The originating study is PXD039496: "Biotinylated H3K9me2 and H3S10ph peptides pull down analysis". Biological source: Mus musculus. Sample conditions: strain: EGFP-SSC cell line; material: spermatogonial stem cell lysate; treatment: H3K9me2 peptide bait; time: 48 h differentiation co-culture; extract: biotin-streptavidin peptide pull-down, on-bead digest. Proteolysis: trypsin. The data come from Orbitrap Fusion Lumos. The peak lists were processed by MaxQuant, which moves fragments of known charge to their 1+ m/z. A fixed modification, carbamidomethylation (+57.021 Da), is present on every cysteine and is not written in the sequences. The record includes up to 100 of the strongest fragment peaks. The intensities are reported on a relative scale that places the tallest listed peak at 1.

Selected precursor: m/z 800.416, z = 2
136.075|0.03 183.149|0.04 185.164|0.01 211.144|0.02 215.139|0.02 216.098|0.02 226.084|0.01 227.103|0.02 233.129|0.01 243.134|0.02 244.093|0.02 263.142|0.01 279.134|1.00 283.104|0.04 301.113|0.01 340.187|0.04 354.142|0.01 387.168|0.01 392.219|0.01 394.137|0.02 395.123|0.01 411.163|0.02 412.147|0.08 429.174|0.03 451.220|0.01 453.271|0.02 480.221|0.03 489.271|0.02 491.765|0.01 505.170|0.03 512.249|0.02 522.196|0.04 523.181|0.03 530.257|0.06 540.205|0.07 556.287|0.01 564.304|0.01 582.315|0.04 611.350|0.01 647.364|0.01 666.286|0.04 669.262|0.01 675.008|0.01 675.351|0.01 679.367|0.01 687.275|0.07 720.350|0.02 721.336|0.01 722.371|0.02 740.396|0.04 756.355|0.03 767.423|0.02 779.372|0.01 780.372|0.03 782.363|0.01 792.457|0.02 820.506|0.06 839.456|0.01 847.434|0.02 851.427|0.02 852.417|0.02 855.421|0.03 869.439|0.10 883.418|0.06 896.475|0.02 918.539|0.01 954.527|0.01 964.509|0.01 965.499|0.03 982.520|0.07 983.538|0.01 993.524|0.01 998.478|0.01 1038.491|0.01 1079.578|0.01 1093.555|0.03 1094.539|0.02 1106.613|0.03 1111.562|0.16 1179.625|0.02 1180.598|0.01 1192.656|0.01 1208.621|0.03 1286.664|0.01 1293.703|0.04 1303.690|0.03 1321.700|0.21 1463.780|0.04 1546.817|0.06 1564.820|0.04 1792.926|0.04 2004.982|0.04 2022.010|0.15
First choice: TNGKEPELLEPIPY (confidence 99%)
Mods: none; Elemental formula: C73H114N16O24; Matched intensity: 58%; Species: Mus musculus; Measured neutral mass: 1598.817 Da; Order not shown by the fragments: T1-N2, G3-E5, P6-E7, P13-Y14
Annotation:
136.075,Y immonium
183.149,internal PI-CO
211.144,internal PI
215.139,internal EL-CO
216.098,b2+
227.103,internal EP
243.134,internal EL
279.134,y2+
340.187,internal PEL
392.219,y3+
453.271,internal PELL
489.271,y4+
491.765,b9++
512.249,b5-H2O+
530.257,b5+
556.287,b10++
582.315,internal PELLE
679.367,internal PELLEP
756.355,b7+
851.427,b8-H2O+
852.417,b8-NH3+
869.439,b8+
954.527,a9+
964.509,b9-H2O+
965.499,b9-NH3+
982.520,b9+
1093.555,b10-H2O+
1094.539,b10-NH3+
1111.562,b10+
1208.621,b11+
1293.703,a12+
1303.690,b12-H2O+
1321.700,b12+